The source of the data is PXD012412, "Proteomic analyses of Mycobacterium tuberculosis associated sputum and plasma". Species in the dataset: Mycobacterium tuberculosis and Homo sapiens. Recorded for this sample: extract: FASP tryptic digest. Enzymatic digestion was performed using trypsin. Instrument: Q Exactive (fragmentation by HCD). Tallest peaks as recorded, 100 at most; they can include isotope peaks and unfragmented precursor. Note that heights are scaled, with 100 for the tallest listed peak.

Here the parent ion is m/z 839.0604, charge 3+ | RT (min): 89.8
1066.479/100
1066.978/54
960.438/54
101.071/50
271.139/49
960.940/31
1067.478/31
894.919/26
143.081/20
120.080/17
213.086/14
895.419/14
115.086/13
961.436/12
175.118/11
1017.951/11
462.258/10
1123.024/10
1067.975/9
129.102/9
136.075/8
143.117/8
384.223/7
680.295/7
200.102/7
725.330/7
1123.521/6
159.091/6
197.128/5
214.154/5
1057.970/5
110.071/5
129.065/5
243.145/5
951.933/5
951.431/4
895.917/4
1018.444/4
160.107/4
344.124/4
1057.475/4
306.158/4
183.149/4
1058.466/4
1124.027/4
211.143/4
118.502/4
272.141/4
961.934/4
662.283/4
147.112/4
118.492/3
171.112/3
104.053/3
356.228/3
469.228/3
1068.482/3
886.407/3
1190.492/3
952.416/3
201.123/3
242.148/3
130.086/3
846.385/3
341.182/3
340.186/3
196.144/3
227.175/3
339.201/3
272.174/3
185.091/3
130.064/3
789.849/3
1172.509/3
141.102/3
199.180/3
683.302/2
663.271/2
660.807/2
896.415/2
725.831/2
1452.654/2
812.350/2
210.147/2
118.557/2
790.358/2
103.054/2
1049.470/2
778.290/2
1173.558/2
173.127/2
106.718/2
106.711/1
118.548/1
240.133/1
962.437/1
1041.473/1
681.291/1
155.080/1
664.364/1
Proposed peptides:
- AAQLPDMPLEELGQQVDCDRMR, secure
Modifications: none; Molecular formula: C103H171N31O36S3; Precursor error: -2.8 ppm; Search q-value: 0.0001; Source protein: Mucin-5B (MUC5B, Q9HC84); Protein positions: 1382-1403; Species: Homo sapiens; Precursor neutral mass: 2514.159 Da
Peak identities: [(1066.479, "y18++"), (1066.978, "y18++ iso1"), (960.438, "y16++"), (101.071, "immonium Q"), (271.139, "b3+"), (960.940, "y16++ iso1"), (1067.478, "y18++ iso2"), (894.919, "y15++"), (143.081, "b2+"), (213.086, "internal PD"), (895.419, "y15++ iso1"), (115.086, "a2+"), (961.436, "y16++ iso2"), (175.118, "y1+"), (1017.951, "y17++"), (462.258, "y3+"), (1123.024, "y19++"), (1067.975, "y18++ iso3"), (143.117, "internal LG-CO"), (384.223, "b4+"), (680.295, "y5+"), (200.102, "internal AQ"), (725.330, "y12++"), (1123.521, "y19++ iso1"), (214.154, "internal QL-CO"), (1057.970, "y18-H2O++ iso1"), (243.145, "a3+"), (951.933, "y16-H2O++ iso1"), (951.431, "y16-H2O++"), (895.917, "y15++ iso2"), (1018.444, "y17++ iso1"), (344.124, "internal PDM"), (1057.475, "y18-H2O++"), (306.158, "y2+"), (183.149, "internal LP-CO"), (1058.466, "y18-H2O++ iso2"), (1124.027, "y19++ iso2"), (211.143, "internal LP"), (272.141, "b3+ iso1"), (961.934, "y16++ iso3"), (662.283, "y5-H2O+"), (171.112, "internal LG"), (104.053, "immonium M"), (356.228, "a4+"), (469.228, "internal PLEE"), (886.407, "y15-NH3++"), (1190.492, "y10-NH3+"), (242.148, "internal QL"), (846.385, "y14++"), (340.186, "internal PLE"), (339.201, "internal QLP"), (185.091, "internal PD-CO"), (789.849, "y13++"), (683.302, "internal PDMPLE"), (663.271, "y5-NH3+"), (660.807, "y11++"), (896.415, "y15++ iso3"), (725.831, "y12++ iso1"), (790.358, "y13++ iso1"), (778.290, "y6-NH3+")]